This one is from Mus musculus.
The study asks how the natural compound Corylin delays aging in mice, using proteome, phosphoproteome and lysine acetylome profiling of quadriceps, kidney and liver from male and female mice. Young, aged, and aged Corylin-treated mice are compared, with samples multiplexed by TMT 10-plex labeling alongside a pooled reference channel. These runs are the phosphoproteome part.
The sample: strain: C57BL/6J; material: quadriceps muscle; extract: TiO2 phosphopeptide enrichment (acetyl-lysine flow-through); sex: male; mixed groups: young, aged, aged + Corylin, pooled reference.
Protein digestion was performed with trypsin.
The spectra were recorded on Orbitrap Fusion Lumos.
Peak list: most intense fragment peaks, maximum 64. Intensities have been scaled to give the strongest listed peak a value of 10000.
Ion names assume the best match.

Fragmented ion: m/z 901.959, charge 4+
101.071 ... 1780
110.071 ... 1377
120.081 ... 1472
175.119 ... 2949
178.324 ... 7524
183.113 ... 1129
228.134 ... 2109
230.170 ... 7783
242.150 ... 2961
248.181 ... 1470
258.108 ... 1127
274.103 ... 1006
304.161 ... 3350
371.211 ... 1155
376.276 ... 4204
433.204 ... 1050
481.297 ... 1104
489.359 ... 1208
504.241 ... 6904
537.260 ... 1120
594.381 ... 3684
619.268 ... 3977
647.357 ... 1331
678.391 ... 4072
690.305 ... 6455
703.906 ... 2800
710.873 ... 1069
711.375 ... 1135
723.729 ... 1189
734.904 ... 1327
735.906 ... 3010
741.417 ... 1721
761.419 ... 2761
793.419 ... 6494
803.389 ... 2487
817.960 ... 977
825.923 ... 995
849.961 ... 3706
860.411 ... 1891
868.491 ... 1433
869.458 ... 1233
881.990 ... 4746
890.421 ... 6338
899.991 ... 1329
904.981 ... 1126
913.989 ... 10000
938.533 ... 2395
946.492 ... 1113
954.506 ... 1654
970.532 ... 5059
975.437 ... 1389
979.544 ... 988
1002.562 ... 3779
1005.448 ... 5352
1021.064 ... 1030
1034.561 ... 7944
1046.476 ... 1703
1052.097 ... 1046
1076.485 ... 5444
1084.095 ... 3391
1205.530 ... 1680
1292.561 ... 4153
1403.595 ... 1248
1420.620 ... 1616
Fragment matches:
Q immonium	101.07
y1	175.12
internal-QV	228.13
whole tag	230.17
internal-LQ	242.15
internal-QE	258.11
internal-ADS	274.10
y2	304.16
y3	433.20
y4	504.24
y5	619.27
y6	690.31
y7	803.39
y8	890.42
b13-H2O++	970.53
b13++	979.54
y9	1005.45
b14-H2O++	1034.56
y10	1076.49
b15-H2O++	1084.10
y11	1205.53
y12	1292.56
y13-NH3	1403.60
y13	1420.62
Peptide candidates:
  (tmt)-M(ox)VALMQEK(tmt)NDLPLQVQSEADSLADAEER | 0.50
  (tmt)-MVALM(ox)QEK(tmt)NDLPLQVQSEADSLADAEER | 0.25
  something else | 0.25
Positional isomers that this scan does not fully resolve.
Neutral mass: 3603.807 Da